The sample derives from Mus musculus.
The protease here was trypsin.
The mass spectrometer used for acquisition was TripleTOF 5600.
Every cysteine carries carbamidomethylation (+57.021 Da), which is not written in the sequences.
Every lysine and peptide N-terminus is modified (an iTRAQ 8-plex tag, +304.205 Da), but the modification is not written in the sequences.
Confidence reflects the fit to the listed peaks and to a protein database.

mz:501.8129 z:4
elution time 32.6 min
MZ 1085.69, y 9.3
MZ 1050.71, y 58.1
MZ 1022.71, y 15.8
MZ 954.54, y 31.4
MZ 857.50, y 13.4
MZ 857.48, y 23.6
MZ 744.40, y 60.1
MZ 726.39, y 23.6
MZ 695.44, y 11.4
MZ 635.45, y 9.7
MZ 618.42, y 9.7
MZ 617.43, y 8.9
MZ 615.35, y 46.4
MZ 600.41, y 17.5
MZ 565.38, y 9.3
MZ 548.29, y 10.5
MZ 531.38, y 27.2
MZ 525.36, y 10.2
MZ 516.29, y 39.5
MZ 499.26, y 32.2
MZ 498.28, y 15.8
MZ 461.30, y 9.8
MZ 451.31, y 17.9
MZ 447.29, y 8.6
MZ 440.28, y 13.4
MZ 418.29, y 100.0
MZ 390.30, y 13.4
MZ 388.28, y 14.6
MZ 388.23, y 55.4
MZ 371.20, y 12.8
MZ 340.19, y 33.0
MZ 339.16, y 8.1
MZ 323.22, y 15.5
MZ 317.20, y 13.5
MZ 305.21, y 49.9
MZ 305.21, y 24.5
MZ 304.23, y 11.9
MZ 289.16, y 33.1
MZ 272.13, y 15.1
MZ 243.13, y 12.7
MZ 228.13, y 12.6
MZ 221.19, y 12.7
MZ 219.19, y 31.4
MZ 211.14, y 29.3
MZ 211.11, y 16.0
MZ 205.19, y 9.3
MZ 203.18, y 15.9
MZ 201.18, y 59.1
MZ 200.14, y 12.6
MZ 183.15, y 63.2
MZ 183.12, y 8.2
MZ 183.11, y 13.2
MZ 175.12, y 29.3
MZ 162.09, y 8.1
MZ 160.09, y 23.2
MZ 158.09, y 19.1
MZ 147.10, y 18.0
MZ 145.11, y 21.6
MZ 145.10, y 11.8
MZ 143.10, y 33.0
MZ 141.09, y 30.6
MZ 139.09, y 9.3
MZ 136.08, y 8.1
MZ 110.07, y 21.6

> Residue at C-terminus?
Arginine, R.

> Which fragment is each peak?
175.12: y1+ +R; 289.16: y3+ +GG; 388.23: y4+ +V; 516.29: y5+ +Q; 615.35: y6+ +V; 744.40: y7+ +E; 857.48: y8+ +I; 418.29: b1+ +I; 531.38: b2+ +L; 1050.71: b4+ +SK; 695.44: b7++ +PIE; 158.09: y1-NH3+; 272.13: y3-NH3+; 371.20: y4-NH3+; 499.26: y5-NH3+; 726.39: y7-H2O+; 565.38: b5-H2O++; 390.30: a1+; 1022.71: a4+; 183.15: internal PI-CO; 200.14: internal VQ-CO; 211.14: internal PI; 228.13: internal VQ; 340.19: internal PIE

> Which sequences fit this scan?
- ILSKPIEVQVGGR - confident, 99%

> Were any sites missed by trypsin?
No.